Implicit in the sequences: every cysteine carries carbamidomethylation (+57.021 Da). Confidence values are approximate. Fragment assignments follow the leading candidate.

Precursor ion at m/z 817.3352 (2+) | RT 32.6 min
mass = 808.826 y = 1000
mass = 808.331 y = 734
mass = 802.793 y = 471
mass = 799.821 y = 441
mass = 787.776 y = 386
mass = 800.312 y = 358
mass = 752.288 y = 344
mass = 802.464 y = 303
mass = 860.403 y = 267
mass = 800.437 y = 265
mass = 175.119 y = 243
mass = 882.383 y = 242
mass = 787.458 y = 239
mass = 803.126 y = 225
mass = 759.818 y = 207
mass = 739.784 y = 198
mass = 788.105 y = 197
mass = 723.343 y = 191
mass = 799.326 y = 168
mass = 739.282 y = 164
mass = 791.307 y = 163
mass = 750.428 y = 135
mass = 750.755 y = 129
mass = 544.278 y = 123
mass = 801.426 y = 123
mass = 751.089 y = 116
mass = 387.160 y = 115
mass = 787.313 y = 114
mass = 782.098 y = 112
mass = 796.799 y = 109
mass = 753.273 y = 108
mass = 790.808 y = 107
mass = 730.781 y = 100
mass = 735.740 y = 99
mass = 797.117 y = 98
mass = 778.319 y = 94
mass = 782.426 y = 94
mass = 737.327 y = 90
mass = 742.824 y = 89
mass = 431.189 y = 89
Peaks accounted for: 175.119 y(1) +R | 723.343 y(7) | 860.403 y(8) +H | 759.818 y(13) 2+ | 387.160 b(3) +DRD | 808.331 parent-H2O 2+ | 808.826 parent-NH3 2+
What it could be:
* DRDYSDHPSGGSYR with a sodium ion in place of a proton (+21.982 Da) (unlocalised), probability 0.40

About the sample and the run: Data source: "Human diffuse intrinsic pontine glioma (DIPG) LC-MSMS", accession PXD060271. The biological source of the sample is Homo sapiens. Protease for the digest: trypsin. Which instrument and fragmentation? Q Exactive HF and HCD.